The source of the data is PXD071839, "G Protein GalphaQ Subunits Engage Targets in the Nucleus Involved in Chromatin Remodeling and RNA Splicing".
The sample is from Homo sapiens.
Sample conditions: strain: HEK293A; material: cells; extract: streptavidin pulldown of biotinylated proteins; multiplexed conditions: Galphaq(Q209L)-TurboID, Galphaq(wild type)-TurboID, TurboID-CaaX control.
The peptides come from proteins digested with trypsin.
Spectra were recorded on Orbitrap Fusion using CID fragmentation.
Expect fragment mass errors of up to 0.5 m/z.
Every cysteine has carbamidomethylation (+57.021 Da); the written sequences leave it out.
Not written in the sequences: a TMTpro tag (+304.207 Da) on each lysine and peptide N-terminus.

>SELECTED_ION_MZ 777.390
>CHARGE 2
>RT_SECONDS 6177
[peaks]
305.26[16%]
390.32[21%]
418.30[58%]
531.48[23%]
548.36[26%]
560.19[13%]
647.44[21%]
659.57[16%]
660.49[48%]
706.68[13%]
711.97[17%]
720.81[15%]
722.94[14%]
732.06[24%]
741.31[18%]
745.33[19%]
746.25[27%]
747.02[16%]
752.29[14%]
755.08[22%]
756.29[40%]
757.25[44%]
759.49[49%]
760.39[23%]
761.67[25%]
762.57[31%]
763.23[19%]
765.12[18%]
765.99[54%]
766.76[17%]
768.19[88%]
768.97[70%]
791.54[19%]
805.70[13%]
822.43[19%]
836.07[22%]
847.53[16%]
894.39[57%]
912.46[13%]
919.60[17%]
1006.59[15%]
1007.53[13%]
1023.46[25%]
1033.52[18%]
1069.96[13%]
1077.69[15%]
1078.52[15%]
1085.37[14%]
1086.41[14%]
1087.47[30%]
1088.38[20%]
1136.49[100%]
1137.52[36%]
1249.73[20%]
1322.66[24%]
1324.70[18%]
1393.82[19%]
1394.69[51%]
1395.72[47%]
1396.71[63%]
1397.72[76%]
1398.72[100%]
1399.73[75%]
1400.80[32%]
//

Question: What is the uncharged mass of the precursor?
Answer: 1552.765 Da; that is (m/z − 1.00728) times 2.

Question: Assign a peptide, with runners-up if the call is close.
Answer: ILEMQNCEGR, firm

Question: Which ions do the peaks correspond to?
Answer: y6 (763.23), y7 (894.39), y8 (1023.46), y9 (1136.49), b1 (418.30), b2 (531.48), b3 (660.49), b4 (791.54), b5 (919.60), b6 (1033.52), b8 (1322.66), y6-18 (745.33), a1 (390.32), precursor-18^2 (768.19), y9+i (1137.52)

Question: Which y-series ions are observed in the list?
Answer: y6, y7, y8 and y9.

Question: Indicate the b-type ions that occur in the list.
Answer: b1, b2, b3, b4, b5, b6 and b8.

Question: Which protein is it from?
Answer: Inositol polyphosphate 5-phosphatase K (INPP5K, Q9BT40), residues 167 to 176.